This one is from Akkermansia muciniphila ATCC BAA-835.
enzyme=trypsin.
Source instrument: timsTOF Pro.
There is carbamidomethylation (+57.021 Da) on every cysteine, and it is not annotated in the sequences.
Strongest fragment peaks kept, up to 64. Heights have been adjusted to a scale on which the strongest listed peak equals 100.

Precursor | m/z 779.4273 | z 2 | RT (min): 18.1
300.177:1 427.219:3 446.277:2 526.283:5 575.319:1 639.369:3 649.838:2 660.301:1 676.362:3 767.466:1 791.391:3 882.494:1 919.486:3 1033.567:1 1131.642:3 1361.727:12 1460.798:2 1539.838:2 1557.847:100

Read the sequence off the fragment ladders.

The precursor's neutral mass is 1556.840 Da, given m/z 779.4273 and charge 2+.

The y series goes from the C-terminus, and its starting value is water plus a proton (19.018):
y? 446.277: +427.259 = a stretch that the mass alone does not identify
y? 575.319: +129.042 = E
y? 676.362: +101.043 = T
y? 791.391: +115.029 = D
y? 919.486: +128.095 = K
y? 1131.642: +212.156 = tentatively L/I + V, order unknown
y? 1361.727: +230.085 = tentatively E + T, order unknown
y? 1460.798: +99.071 = V
Between the last y ion and the whole peptide (MH+): 97.05 = P

b series, N-terminal residue first, counted from a proton (1.007):
b? 427.219: +426.212 = a stretch that the mass alone does not identify
b? 526.283: +99.064 = V
b? 639.369: +113.086 = L/I
b? 767.466: +128.097 = K
b? 882.494: +115.028 = D

That gives PV<gap 230.085>VLKDTE<gap 427.259>; these steps do not settle the rest. Each L may be isoleucine.

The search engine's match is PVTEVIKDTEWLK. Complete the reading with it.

TE weighs 230.090, for the gap of 230.085.
WLK weighs 427.258, for the gap of 427.259.
The whole peptide comes to 1556.845 Da, against 1556.840 measured.

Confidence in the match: 99%
Peak identities:
  427.219 b4
  446.277 y3
  526.283 b5
  575.319 y4
  639.369 b6
  649.838 b11^2
  676.362 y5
  767.466 b7
  791.391 y6
  882.494 b8
  919.486 y7
  1131.642 y9
  1361.727 y11
  1460.798 y12
  1557.847 p